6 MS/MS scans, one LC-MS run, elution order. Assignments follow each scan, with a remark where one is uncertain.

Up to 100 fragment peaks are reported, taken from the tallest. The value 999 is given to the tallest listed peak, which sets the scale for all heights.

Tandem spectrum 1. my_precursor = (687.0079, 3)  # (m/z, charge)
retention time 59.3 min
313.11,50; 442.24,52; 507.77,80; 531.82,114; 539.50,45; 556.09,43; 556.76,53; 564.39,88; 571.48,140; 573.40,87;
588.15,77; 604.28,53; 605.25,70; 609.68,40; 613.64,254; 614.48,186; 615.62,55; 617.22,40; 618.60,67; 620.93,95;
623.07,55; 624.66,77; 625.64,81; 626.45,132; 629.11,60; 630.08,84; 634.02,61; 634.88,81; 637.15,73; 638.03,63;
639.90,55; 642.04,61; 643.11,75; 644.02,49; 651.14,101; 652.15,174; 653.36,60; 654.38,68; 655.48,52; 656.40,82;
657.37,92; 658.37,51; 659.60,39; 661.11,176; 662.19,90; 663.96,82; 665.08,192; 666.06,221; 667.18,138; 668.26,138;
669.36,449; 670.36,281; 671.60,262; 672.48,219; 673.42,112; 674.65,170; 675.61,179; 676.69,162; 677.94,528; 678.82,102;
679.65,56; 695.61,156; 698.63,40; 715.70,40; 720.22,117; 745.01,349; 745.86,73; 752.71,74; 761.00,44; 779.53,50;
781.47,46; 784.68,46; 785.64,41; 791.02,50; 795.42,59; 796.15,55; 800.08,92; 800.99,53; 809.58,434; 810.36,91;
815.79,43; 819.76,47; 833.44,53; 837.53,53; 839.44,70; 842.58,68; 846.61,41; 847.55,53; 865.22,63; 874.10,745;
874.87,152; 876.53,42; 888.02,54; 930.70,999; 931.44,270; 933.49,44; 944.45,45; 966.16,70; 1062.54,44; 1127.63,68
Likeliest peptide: (+57.02)-AALEEVYPDLTPEENRR
Estimated confidence: likely, 80%
Close rivals: something unlisted, unlikely, 20%
Interpreted peaks:
y11^2+	695.61
y12^2+	745.01
y13^2+	809.58
y14^2+	874.10
y16^2+	966.16
b5	571.48
b7	833.44
y15^2+ or b8	930.70

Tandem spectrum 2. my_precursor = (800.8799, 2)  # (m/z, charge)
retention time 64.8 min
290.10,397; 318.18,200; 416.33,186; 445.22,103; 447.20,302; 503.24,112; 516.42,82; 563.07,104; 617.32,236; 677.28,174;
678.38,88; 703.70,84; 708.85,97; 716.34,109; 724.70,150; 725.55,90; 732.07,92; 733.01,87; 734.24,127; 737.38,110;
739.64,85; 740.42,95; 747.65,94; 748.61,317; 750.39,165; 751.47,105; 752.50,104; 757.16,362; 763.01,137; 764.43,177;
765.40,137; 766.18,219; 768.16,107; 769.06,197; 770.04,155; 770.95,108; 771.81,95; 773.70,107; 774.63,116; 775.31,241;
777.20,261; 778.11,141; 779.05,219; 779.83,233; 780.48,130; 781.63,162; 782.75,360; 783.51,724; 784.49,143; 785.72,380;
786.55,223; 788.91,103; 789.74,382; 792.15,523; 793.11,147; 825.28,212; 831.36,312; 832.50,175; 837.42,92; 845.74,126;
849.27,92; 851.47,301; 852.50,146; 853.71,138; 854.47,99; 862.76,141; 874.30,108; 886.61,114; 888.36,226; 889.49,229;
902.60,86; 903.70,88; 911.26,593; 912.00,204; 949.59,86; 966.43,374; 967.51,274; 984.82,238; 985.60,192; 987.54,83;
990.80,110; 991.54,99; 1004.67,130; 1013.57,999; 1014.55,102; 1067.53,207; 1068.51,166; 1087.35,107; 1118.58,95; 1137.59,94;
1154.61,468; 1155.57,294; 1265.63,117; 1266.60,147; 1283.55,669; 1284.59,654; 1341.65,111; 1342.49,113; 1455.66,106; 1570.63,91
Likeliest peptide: (+57.02)-FLESTDSFNNELK
Estimated confidence: likely, 65%
Close rivals: something unlisted, unlikely, 35%
Interpreted peaks:
y4	503.24
y6	764.43
y7	851.47
y8	966.43
y9	1067.53
y10	1154.61
y11	1283.55
b2	318.18
b3	447.20
b6	750.39
b7	837.42
b11	1341.65
a2	290.10
y5 or b5-H2O	617.32
precursor-H2O^2+	792.15
b6 isotope	751.47
y7 isotope	852.50
y8 isotope	967.51
y9 isotope	1068.51
y10 isotope	1155.57
y11 isotope	1284.59
b11 isotope	1342.49

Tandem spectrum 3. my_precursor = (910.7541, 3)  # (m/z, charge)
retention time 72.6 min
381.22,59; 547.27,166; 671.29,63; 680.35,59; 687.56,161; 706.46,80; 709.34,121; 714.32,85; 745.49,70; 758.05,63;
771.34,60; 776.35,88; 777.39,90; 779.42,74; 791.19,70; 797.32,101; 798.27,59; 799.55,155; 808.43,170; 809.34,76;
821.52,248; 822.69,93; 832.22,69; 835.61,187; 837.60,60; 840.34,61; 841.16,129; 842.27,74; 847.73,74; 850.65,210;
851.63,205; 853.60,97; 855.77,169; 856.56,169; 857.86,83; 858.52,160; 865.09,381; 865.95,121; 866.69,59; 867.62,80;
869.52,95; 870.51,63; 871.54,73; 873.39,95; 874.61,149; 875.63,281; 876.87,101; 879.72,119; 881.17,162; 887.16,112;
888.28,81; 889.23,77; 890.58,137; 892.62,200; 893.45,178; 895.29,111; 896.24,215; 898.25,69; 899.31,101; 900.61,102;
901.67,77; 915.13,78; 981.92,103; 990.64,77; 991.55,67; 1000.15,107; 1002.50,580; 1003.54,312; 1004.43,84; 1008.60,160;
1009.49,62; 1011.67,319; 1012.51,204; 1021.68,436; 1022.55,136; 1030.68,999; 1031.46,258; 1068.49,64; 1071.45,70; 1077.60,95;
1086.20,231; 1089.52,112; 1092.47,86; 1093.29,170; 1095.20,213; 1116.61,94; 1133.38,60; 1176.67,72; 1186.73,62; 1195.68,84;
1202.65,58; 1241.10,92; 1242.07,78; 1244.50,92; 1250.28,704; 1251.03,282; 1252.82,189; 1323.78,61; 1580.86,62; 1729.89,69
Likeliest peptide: LLDSLEPPGEPGPSTSIPENDTVDGR, carrying a potassium ion in place of a proton (+37.956 Da) at an undetermined site
Estimated confidence: possible, 40%
Close rivals: something unlisted, possible, 60%
Interpreted peaks:
y5	547.27
y7	776.35
y9	1002.50
y11	1202.65
y16^2+	821.52
y19^2+	981.92
y20^2+	1030.68
y21^2+	1095.20
y24^2+	1252.82
b6	671.29
b10	1089.52
b14^2+	714.32
b16^2+	808.43
b17^2+	865.09
b21^2+	1092.47
b24^2+	1250.28
y20-H2O^2+	1021.68
b10-H2O	1071.45
b16-H2O^2+	799.55
b24-H2O^2+	1241.10
y9 isotope	1003.54

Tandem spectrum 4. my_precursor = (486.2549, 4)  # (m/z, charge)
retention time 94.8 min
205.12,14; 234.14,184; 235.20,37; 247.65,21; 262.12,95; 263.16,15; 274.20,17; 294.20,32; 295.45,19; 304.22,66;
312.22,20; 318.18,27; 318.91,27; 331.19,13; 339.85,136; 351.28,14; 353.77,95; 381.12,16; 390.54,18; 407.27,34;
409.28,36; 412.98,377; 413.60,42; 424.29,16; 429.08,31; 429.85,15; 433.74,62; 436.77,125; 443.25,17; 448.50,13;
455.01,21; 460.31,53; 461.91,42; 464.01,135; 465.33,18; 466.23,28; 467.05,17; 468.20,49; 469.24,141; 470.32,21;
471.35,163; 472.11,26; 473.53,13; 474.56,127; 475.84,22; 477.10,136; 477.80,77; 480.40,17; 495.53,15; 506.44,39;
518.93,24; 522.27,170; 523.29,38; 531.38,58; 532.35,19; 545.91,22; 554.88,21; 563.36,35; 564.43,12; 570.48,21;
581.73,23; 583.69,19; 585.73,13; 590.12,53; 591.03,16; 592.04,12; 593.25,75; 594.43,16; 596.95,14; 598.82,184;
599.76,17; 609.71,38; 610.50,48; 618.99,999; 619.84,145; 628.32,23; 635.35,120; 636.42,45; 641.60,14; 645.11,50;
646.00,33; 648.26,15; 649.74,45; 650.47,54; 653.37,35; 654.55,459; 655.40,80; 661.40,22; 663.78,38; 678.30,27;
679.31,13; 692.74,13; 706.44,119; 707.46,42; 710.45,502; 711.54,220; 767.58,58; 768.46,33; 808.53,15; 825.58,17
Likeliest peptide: GHVDILAPTVQELAALEK and a calcium ion in place of two protons (+37.947 Da), position not fixed by the fragments
Estimated confidence: probable, 90%
Protein match: ATP-dependent RNA helicase DDX1 (Ddx1, Q641Y8); Taxon: Rattus norvegicus
Interpreted peaks:
y4	460.31
y5	531.38
y11^2+	618.99
y12^2+	654.55
y13^2+	710.45
b3	294.20
b4	409.28
b5	522.27
b5^2+	262.12
b6	635.35
b7^2+	353.77
b7 or b13^2+	706.44
b5 isotope	523.29
y5 isotope	532.35
b6 isotope	636.42

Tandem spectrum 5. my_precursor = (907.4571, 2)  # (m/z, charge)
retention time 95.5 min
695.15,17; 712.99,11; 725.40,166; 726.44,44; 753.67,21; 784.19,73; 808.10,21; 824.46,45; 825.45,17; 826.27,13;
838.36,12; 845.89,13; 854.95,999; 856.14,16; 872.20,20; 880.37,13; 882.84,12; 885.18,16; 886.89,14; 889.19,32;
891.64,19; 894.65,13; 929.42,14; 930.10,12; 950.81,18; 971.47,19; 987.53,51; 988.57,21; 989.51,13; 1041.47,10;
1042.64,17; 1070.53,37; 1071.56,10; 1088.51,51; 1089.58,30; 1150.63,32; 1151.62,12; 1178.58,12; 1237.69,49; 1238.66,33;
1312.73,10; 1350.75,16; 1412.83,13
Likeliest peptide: EYGLLSYYVPQVEPR at M+1
Estimated confidence: probable, 85%
Close rivals: something unlisted, unlikely, 15%
Monoisotopic mass: 1811.9094 Da; Protein match: Small ribosomal subunit protein mS40 (Mrps18b, F6Q5K7); Taxon: Rattus norvegicus
Interpreted peaks:
y6	725.40
y7	824.46
y8	987.53
y9	1150.63
y10	1237.69
b9	1088.51
b9-H2O	1070.53
y6 isotope	726.44
y7 isotope	825.45
y8 isotope	988.57
b9-H2O isotope	1071.56
b9 isotope	1089.58
y9 isotope	1151.62
y10 isotope	1238.66

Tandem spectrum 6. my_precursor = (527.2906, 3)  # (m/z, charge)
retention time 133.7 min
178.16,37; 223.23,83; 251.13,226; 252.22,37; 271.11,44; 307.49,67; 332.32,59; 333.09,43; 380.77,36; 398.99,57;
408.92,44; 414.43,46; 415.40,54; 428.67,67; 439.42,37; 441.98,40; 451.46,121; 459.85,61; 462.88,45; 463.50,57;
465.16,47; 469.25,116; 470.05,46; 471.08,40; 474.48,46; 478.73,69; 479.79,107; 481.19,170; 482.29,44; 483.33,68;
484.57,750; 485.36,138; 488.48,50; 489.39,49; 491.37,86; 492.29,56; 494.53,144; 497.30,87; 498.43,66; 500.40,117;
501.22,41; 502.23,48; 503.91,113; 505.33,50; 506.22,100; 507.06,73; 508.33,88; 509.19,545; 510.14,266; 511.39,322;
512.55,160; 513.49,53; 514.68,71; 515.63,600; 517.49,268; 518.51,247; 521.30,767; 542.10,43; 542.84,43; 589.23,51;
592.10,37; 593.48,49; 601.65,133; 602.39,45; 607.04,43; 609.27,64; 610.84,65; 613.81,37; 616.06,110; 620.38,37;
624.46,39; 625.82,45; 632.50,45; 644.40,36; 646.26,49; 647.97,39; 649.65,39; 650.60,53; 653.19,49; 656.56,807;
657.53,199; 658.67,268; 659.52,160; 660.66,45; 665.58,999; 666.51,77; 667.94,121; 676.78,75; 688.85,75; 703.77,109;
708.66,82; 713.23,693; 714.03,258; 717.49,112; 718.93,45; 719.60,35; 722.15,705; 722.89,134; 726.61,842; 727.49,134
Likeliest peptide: HLVFPLLEFLSVK and a calcium ion in place of two protons (+37.947 Da), position not fixed by the fragments
Estimated confidence: probable, 85%
Close rivals: something unlisted, unlikely, 15%
Interpreted peaks:
y10^2+	616.06
y11^2+	665.58
y12^2+	722.15
b2	251.13
b4	497.30
b8^2+	494.53
b11^2+	667.94
b12^2+	717.49
a2	223.23
precursor-H2O^3+	521.30

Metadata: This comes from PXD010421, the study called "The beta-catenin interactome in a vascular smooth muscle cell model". The origin of the sample is Rattus norvegicus. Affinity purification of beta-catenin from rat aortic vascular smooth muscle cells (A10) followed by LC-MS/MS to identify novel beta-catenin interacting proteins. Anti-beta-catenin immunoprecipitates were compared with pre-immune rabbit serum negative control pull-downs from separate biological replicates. Sample details: strain: A10 (ATCC CRL-1476); material: aortic vascular smooth muscle cells; medium: high glucose DMEM with 10% fetal bovine serum; treatment: rabbit serum control pull-down; extract: immunoprecipitate eluate. Proteins were cut into peptides with trypsin. These are CID spectra acquired on LTQ Orbitrap Elite. Expect fragment mass errors of up to 0.5 m/z.